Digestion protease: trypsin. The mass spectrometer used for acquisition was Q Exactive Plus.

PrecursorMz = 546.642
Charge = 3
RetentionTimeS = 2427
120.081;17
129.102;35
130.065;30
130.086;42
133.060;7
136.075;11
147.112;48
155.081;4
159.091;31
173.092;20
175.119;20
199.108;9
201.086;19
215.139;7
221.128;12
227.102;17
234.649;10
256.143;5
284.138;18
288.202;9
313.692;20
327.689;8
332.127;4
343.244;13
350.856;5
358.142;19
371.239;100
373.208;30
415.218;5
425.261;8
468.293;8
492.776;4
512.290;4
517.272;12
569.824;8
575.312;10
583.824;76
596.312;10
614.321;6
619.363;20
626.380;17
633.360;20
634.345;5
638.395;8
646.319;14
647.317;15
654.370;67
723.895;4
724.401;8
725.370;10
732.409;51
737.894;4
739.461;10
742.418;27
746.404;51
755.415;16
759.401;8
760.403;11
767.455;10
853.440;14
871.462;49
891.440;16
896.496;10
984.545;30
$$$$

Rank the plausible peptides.
RTIPWLENRVPEK (99%)

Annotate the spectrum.
y1 +K (147.11) | y3 +PE (373.21) | y6 +NRV (742.42) | y7 +E (871.46) | y8 +L (984.55) | y8 2+ (492.78) | y10 2+ +PW (634.35) | b3 +RTI (371.24) | b4 +P (468.29) | b4 2+ (234.65) | b5 +W (654.37) | b5 2+ (327.69) | b6 +L (767.46) | b7 +E (896.50) | b9 2+ +NR (583.82) | b10 2+ +V (633.36) | b12 2+ +PE (746.40) | y1-H2O (129.10) | y1-NH3 (130.09) | y12-H2O 2+ (732.41) | b9-NH3 2+ (575.31) | b12-NH3 2+ (737.89) | a3 (343.24) | a5 (626.38) | a6 (739.46) | int(PE-CO) (199.11) | int(TI) (215.14) | int(PE) (227.10) | int(PW-CO) (256.14) | int(PW) (284.14) | imm(W) (159.09)